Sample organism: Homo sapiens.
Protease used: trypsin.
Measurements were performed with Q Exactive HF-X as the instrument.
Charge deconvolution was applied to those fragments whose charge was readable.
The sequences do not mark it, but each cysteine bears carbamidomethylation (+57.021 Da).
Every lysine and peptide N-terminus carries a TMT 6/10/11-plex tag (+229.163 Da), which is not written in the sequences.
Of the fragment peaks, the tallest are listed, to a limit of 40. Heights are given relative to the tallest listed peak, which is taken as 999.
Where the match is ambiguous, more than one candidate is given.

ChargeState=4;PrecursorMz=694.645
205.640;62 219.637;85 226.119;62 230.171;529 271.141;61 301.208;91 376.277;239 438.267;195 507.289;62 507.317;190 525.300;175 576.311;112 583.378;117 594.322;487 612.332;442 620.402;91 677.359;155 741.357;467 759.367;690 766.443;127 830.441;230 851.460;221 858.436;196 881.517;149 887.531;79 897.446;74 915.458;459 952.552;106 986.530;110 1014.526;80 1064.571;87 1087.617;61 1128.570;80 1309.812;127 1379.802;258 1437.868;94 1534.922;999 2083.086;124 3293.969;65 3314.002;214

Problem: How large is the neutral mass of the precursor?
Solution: Taking the proton mass 1.00728 off the m/z and then multiplying by 4 gives 2774.551 Da.

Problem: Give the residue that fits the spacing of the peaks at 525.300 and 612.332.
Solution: Observed difference: 87.032. Matching residue: serine (S). Residue mass: 87.032.

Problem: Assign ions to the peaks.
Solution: 1534.922 is y10 | 759.367 is b5 | 230.171 is intact tag | 594.322 is b4-H2O | 741.357 is b5-H2O | 915.458 is b7 | 612.332 is b4 | 376.277 is y1 | 830.441 is a6 | 851.460 is b7-CH4SO | 858.436 is b6 | 438.267 is b2 | 507.317 is y2 | 525.300 is b3 | 881.517 is y6 | 1309.812 is y8 | 583.378 is int. PQK | 986.530 is a8 | 952.552 is y7 | 1437.868 is y9 | 301.208 is b1 | 620.402 is y3 | 1064.571 is b9-CH4SO | 219.637 is b2²⁺ | 1014.526 is b8 | 1128.570 is b9 | 897.446 is b7-H2O | 507.289 is b3-H2O | 226.119 is int. PQ | 271.141 is int. GVN

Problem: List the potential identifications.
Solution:
1) AHSSM(+15.99)VGVNLPQKAGGFLMK: 99%

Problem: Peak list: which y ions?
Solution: y1, y2, y3, y6, y7, y8, y9 and y10.

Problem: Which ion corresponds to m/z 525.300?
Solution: Peak m/z 525.300 -> b3: the first 3 residues (AHS), charge 1+.